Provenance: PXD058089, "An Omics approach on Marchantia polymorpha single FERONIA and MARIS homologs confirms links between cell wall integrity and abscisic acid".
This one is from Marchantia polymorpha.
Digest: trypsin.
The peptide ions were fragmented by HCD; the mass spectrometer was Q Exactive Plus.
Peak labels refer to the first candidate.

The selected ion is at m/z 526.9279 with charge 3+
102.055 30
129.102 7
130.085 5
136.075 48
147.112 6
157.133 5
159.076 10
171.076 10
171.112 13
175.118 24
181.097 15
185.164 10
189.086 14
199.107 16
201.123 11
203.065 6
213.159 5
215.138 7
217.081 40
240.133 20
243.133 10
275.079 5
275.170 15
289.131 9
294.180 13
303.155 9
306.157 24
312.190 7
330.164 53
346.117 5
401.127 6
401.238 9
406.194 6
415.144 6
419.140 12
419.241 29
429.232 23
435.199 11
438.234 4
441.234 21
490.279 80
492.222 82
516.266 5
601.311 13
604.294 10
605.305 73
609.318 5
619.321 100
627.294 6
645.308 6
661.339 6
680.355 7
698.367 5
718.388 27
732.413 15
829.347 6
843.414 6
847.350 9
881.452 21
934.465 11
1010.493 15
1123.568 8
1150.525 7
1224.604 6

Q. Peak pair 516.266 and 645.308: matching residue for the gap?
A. The distance between the peaks is 129.042, which fits the residue mass of glutamate (E), 129.043.

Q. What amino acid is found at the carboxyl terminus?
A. Arginine, written R.

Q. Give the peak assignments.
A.
y1	175.118
y2	306.157
y3	419.241
y4	490.279
y5	619.321
y8	934.465
y10	1150.525
b2	217.081
b3	330.164
b4	429.232
b5	516.266
b6	645.308
y2-NH3	289.131
y5-H2O	601.311
b6-H2O	627.294
b8-H2O	829.347
a2	189.086
a4	401.238
int(LV-CO)	185.164
int(SD)	203.065
int(LV)	213.159
int(IE-CO)	215.138
int(IE)	243.133
int(SESD)	419.140
immonium E	102.055

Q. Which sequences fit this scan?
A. TDLVSESDIEALMR
ID confidence: 0.99
Likely also present: ASVPTIEYLLGC(cam)GAK (3+), giving y1 147.112, b2 159.076, y3 275.170, y4 435.199, y5 492.222, y6 605.305, b7 698.367, y7 718.388, y8 881.452, y9 1010.493